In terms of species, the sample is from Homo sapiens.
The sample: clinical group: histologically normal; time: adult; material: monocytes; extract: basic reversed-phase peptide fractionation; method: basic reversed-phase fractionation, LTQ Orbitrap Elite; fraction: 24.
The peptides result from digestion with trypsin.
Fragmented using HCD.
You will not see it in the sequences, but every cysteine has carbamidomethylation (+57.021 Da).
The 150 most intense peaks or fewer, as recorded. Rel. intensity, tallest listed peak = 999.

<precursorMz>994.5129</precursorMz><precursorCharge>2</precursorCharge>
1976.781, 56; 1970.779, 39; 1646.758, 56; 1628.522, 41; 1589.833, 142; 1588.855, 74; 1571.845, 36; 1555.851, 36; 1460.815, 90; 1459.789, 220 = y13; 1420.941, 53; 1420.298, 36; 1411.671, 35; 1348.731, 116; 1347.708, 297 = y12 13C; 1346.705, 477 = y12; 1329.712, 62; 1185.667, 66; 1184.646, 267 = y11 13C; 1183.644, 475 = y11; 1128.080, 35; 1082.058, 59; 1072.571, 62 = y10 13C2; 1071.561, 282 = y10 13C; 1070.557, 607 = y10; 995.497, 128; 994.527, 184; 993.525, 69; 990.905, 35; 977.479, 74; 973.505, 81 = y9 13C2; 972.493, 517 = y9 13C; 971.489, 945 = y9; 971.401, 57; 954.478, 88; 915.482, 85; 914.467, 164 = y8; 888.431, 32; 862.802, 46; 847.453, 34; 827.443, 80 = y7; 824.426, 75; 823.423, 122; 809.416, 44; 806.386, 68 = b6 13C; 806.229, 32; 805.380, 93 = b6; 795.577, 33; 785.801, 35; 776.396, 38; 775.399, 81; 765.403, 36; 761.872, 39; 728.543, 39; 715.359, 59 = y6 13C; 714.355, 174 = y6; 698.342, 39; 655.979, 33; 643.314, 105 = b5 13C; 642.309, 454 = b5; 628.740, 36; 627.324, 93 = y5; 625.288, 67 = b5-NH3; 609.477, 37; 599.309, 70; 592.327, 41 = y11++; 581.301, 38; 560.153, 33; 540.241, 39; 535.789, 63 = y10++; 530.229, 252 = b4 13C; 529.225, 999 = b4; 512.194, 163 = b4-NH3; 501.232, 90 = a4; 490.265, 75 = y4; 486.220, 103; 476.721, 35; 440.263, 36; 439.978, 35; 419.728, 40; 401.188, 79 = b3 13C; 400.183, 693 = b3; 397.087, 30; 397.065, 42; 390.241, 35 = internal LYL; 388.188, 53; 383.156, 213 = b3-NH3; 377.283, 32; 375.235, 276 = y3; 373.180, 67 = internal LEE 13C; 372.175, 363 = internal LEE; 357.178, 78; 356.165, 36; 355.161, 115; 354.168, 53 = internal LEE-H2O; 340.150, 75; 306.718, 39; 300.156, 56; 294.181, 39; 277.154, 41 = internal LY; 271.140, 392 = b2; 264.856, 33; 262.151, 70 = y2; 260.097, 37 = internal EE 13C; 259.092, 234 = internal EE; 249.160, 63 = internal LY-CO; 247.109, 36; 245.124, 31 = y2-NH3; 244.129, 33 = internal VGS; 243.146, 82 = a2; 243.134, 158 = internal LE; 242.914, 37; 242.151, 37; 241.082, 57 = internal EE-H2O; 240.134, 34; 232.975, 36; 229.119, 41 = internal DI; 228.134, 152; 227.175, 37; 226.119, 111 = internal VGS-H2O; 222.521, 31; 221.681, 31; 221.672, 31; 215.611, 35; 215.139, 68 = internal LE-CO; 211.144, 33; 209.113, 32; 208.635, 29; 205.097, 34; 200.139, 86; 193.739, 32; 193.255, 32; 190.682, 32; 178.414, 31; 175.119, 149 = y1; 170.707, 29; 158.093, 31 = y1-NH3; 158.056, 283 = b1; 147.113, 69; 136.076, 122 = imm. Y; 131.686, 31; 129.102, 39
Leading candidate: [+43.0058]-NLEELYLVGSLSHDISR (high)
Modified residues: carbamylation on the N-terminus; Matched intensity: 70%; Protein match: Volume-regulated anion channel subunit LRRC8C (LRRC8C, Q8TDW0); Order taken from the database: none